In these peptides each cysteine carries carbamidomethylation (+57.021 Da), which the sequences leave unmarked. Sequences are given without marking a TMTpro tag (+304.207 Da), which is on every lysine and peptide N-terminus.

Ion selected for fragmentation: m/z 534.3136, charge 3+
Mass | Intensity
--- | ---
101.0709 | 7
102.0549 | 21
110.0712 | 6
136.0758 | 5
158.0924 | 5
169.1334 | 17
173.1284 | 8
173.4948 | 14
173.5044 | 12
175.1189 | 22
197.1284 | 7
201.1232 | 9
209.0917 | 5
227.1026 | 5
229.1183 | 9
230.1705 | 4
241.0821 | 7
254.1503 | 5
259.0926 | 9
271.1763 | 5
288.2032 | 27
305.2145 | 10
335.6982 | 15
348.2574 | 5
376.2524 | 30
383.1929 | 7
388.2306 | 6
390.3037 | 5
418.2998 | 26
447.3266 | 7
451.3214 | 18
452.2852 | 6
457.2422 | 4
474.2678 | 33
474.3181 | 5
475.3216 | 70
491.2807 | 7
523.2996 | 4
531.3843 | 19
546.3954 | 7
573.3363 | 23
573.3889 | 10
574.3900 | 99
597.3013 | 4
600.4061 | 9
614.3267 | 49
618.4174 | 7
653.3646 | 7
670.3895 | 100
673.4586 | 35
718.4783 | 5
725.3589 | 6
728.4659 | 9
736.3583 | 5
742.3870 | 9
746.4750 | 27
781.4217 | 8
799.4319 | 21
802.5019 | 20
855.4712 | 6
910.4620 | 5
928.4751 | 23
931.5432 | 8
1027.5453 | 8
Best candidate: AVVVEEPVGELR (prob. 99%)
Elemental formula: C65[13C]7H122N16[15N]2O22 | Calculated mass: 1599.9157 Da | Error: +2.1 ppm | Explained intensity: 70% | Cleavages seen: 10 of 11 | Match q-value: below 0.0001 | Protein match: Phosphoribosylformylglycinamidine synthase (Pfas, Q5SUR0) | Taxon: Mus musculus | Precursor neutral mass: 1599.919 Da | Order not fixed by the main ion series: G9-E10
Marked peaks:
ion	m/z
y1	175.1189
y2	288.2032
y4	474.2678
y5	573.3363
y6	670.3895
y6^2+	335.6982
y7	799.4319
y8	928.4751
y9	1027.5453
b1	376.2524
b2	475.3216
b3	574.3900
b4	673.4586
b5	802.5019
b6	931.5432
y1-NH3	158.0924
y2-NH3	271.1763
y4-NH3	457.2422
y6-NH3	653.3646
y7-H2O	781.4217
y8-H2O	910.4620
a1	348.2574
a2	447.3266
a3	546.3954
PV-CO internal	169.1334
PV internal	197.1284
VE-CO internal	201.1232
EP-H2O internal	209.0917
EP internal	227.1026
VE internal	229.1183
EE-H2O internal	241.0821
PVG internal	254.1503
EE internal	259.0926
EPVG internal	383.1929
Imm-E	102.0549
whole tag	305.2145

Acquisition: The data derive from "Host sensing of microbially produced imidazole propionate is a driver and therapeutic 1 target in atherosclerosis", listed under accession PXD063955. Derived from Mus musculus. Digestion enzyme: trypsin. Peptides were fragmented with HCD and the spectra were recorded on Orbitrap Fusion.